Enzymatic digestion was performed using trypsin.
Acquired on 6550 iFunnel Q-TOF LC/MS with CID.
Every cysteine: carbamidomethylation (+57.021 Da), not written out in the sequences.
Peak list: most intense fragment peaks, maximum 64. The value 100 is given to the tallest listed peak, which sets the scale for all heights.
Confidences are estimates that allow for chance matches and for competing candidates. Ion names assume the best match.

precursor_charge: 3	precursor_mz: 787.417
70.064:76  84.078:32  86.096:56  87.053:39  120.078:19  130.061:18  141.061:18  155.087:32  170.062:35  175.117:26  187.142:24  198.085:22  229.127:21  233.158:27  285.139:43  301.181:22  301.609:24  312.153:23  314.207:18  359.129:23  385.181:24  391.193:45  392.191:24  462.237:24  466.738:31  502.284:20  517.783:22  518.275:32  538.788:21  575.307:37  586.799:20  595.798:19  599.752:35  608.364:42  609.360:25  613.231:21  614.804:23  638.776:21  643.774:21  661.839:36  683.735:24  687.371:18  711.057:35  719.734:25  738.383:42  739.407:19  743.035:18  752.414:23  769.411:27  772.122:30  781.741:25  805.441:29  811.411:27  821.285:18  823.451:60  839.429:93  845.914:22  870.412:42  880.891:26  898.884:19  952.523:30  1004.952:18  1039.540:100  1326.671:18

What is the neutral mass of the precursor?
Using (m/z − 1.00728) × 3, the mass is 2359.229 Da.

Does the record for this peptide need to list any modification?
None to report.

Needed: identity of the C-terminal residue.
It is arginine (R).

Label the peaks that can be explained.
70.06 [P immonium]; 86.10 [L/I immonium]; 120.08 [F immonium]; 175.12 [y1]; 285.14 [b2]; 314.21 [internal ISL]; 391.19 [y3]; 462.24 [y4]; 517.78 [b10++]; 575.31 [y5]; 595.80 [b12-H2O++]; 608.36 [b5]; 738.38 [y6]; 752.41 [b15-H2O++]; 769.41 [y15++]; 781.74 [prec-NH3+++]; 805.44 [b7-H2O]; 823.45 [b7]; 839.43 [y7]; 952.52 [y8]; 1039.54 [y9]; 1326.67 [y12]

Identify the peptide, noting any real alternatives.
HFLPITNPGGSSISLTYIASER (0.99)

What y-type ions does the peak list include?
y1, y3, y4, y5, y6, y7, y8, y9, y12 and y15.

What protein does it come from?
Enoyl-[acyl-carrier-protein] reductase [NADH], chloroplastic (L484_018412, W9QYC5, Morus notabilis), residues 244 to 265.

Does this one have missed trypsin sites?
None present.